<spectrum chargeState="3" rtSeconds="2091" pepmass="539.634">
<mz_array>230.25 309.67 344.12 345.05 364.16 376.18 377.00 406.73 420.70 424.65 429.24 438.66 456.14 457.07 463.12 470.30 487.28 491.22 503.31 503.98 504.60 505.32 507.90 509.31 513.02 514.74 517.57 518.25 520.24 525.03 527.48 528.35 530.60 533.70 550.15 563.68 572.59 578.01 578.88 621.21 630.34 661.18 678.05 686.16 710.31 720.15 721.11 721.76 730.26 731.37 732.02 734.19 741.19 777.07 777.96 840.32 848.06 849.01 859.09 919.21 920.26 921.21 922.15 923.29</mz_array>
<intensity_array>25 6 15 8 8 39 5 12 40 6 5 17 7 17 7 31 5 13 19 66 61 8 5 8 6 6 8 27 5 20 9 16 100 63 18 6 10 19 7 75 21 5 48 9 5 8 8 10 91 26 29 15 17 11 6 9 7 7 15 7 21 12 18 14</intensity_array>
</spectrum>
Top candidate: (+229.16)-RGNGLLVC(+57.02)GTNAR
Certainty: probable, 95%
Other possibilities: nothing close
Monoisotopic mass: 1615.8779 Da; Cleavages seen: 6 of 12; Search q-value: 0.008; Protein: Semaphorin-7A (Sema7a, Q9QUR8); Residues: 133-145; Observed mass: 1615.880 Da; Order not shown by the fragments: R1-N3, G4-L5, G9-A12
Identified fragments: 364.16 (b5++) | 420.70 (b6++) | 470.30 (b7++) | 518.25 (y5) | 530.60 (y10++) | 533.70 (p-H2O+++) | 721.76 (b12++)

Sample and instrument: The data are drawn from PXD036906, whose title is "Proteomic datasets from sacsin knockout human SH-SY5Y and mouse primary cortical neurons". Sample origin: Mus musculus. The enzyme used for digestion was trypsin. Peptides were fragmented with CID. Fragment tolerance: 0.5 m/z.